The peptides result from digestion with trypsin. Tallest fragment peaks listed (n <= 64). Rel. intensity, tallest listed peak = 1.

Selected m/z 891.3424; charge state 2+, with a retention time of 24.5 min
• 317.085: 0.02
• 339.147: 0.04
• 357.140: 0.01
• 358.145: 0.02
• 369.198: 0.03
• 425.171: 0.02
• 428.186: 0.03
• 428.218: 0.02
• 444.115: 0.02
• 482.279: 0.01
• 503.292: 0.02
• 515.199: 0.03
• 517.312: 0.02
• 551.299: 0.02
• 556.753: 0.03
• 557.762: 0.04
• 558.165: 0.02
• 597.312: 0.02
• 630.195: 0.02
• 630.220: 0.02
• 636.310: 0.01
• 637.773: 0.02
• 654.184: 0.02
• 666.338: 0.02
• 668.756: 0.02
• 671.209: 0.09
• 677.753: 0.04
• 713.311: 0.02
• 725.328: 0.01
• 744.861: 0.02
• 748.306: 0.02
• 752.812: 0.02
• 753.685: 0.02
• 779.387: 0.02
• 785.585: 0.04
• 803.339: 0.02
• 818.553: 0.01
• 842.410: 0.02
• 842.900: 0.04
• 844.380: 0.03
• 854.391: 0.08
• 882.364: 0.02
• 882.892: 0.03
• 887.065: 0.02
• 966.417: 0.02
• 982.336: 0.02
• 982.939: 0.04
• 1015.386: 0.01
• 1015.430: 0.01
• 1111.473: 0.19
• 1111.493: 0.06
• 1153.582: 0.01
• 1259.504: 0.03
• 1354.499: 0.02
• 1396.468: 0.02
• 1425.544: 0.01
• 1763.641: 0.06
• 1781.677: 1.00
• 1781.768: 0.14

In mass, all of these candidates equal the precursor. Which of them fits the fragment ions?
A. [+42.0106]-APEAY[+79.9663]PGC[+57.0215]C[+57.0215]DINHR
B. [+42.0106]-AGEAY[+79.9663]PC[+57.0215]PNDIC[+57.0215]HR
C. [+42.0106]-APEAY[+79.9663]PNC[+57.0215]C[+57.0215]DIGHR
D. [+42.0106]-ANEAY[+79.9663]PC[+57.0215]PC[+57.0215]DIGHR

The peptide is [+42.0106]-ANEAY[+79.9663]PC[+57.0215]PC[+57.0215]DIGHR (D).

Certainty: very strong, 99%
Peak identities: 357.140 [b3], 369.198 [y3], 444.115 [internal-EAY[+79.9663]], 482.279 [y4], 597.312 [y5], 630.195 [internal-PC[+57.0215]PC[+57.0215]D], 654.184 [b5-NH3], 668.756 [y10-H2O++], 671.209 [b5], 677.753 [y10++], 854.391 [y7], 1111.473 [y9], 1354.499 [y10], 1396.468 [b11-NH3], 1425.544 [y11], 1781.677 [p]